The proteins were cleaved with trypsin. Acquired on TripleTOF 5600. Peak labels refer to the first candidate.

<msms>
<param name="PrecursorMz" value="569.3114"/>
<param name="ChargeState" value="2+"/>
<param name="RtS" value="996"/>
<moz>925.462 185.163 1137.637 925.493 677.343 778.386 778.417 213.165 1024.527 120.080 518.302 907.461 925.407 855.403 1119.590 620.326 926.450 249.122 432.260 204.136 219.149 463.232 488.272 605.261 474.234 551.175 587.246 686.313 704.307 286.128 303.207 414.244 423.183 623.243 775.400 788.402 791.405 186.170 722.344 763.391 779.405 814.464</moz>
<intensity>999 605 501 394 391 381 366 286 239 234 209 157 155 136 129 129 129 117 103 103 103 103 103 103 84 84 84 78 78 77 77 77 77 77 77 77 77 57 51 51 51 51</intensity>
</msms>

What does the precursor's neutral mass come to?
The expression (m/z − 1.00728) × 2 evaluates to 1136.608 Da.

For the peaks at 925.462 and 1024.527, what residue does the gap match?
Observed 99.065, residue mass 99.068, matched to valine (V).

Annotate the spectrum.
m/z 204.136: y(2) +GK
m/z 303.207: y(3) +V
m/z 620.326: y(6) +STE
m/z 677.343: y(7) +G
m/z 778.386: y(8) +T
m/z 925.462: y(9) +F
m/z 463.232: y(9)^2
m/z 1024.527: y(10) +V
m/z 518.302: b(5)
m/z 907.461: y(9)-H2O
m/z 185.163: a(2)
m/z 249.122: internal FT
m/z 120.080: immonium F

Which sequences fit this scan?
1. IVFTGSTEVGK	0.99

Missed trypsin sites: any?
Missed cleavages: none.

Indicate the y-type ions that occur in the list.
y2, y3, y6, y7, y8, y9 and y10.

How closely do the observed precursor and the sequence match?
By calculation the m/z is 569.3111, which means an error of +0.4 ppm.